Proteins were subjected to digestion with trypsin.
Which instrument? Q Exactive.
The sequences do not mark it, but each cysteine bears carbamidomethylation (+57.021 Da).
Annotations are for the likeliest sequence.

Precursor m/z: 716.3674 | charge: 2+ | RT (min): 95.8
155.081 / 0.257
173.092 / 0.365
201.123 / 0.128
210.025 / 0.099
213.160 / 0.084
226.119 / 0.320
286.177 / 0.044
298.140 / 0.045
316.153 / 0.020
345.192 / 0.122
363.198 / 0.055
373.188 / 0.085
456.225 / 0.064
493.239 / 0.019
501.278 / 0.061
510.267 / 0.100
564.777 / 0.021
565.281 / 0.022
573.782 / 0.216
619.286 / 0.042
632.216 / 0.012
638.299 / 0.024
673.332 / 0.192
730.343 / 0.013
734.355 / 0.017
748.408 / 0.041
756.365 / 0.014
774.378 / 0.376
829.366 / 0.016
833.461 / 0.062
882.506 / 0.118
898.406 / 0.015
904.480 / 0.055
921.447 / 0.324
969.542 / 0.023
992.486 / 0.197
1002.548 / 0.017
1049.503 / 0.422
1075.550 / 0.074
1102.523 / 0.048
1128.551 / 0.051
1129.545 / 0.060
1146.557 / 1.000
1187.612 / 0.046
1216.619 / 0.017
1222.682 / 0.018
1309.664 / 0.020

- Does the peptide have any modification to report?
  No, none.

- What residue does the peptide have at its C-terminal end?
  The residue is arginine (R).

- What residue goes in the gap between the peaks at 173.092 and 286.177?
  The difference is 113.085, which corresponds to leucine or isoleucine (L/I), residue mass 113.084.

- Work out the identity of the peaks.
  * 363.198 = y3 +STR
* 510.267 = y4 +F
* 673.332 = y5 +Y
* 774.378 = y6 +T
* 921.447 = y7 +F
* 992.486 = y8 +A
* 1049.503 = y9 +G
* 1146.557 = y10 +P
* 573.782 = y10^2+
* 173.092 = b2 +TA
* 286.177 = b3 +I
* 345.192 = y3-18
* 493.239 = y4-17
* 756.365 = y6-18
* 1128.551 = y10-18
* 564.777 = y10-18^2+
* 155.081 = b2-18
* 226.119 = int. PGA
* 373.188 = int. PGAF
* 565.281 = y10-18^2+ 13C
* 1129.545 = y10-18 13C

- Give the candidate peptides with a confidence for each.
  - TAIPGAFTYFSTR (0.99)